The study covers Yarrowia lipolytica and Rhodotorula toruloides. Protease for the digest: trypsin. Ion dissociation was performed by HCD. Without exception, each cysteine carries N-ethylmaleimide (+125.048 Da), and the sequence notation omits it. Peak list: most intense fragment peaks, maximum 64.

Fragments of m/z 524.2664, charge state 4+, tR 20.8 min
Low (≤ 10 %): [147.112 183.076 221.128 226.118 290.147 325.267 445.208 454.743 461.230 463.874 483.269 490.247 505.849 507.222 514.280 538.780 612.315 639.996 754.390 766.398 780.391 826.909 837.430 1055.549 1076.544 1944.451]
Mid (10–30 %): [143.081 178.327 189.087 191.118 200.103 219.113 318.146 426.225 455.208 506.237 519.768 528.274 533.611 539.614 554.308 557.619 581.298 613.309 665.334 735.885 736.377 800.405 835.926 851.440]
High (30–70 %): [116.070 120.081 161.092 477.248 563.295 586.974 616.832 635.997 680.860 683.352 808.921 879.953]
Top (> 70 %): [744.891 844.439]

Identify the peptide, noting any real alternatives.
STFAAQQQRPQPAEAAQHK (prob. 99%)

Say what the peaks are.
- imm. F, 120.081
- int(AA), 143.081
- y1, 147.112
- a2, 161.092
- b2, 189.087
- int(FA-CO), 191.118
- int(AQ), 200.103
- int(FA), 219.113
- int(PQ), 226.118
- b3-H2O, 318.146
- y8++, 426.225
- y17++++, 477.248
- y4, 483.269
- precursor-H2O++++, 519.768
- y10++, 538.780
- y14+++, 539.614
- y5, 554.308
- y15+++, 563.295
- y16+++, 586.974
- b11-H2O++, 613.309
- y11++, 616.832
- y17+++, 635.997
- y6-H2O, 665.334
- y12++, 680.860
- y6, 683.352
- y13-H2O++, 735.885
- y7-H2O, 736.377
- y13++, 744.891
- y7, 754.390
- y14-NH3++, 800.405
- y14++, 808.921
- y15-NH3++, 835.926
- y15++, 844.439
- y8, 851.440
- y16++, 879.953
- y10, 1076.544